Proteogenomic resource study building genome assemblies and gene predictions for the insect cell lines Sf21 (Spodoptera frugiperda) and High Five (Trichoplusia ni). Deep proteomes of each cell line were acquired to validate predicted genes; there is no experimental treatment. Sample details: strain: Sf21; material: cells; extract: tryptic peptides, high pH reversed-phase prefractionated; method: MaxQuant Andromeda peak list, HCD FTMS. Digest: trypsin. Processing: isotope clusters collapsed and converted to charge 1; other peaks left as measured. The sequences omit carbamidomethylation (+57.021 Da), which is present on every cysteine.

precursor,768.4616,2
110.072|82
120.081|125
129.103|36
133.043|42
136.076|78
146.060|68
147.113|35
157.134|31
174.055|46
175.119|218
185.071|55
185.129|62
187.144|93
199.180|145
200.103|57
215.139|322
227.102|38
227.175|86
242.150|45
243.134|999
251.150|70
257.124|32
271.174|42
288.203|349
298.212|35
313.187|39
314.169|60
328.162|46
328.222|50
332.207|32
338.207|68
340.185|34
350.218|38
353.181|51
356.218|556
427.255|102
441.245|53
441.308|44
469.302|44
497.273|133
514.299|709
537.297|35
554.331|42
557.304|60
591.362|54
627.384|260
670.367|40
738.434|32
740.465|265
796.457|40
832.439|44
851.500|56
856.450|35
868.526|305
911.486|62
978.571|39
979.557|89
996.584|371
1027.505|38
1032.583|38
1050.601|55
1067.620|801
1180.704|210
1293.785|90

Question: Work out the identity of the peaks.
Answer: 243.134 b2; 1067.620 y9; 514.299 y4; 356.218 b3; 996.584 y8; 288.203 y2; 215.139 a2; 868.526 y7; 740.465 y6; 627.384 y5; 175.119 y1; 1180.704 y10; 199.180 int LI-28; 497.273 y4-17; 427.255 int ELIA; 1293.785 y11; 979.557 y8-17; 227.175 int LI; 338.207 b3-18; 185.129 int IA; 200.103 int AQ; 851.500 y7-17; 1050.601 y9-17; 441.245 int IAQQ; 328.222 a3; 328.162 int AQQ; 242.150 int QL; 441.308 a4; 469.302 b4; 271.174 y2-17; 796.457 b7; 978.571 y8-18; 313.187 int IAQ; 227.102 int PE; 298.212 int LIA; 340.185 int LPE; 257.124 int QQ; 157.134 int IA-28

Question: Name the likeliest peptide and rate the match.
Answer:
1. LELIAQQLLPEIR - firm

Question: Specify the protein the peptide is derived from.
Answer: V-type proton ATPase subunit E (SFRICE_007086, A0A2H1V157, Spodoptera frugiperda), residues 200 to 212 (other genes whose proteins hold it: 2).

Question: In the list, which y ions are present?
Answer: y1, y2, y4, y5, y6, y7, y8, y9, y10 and y11.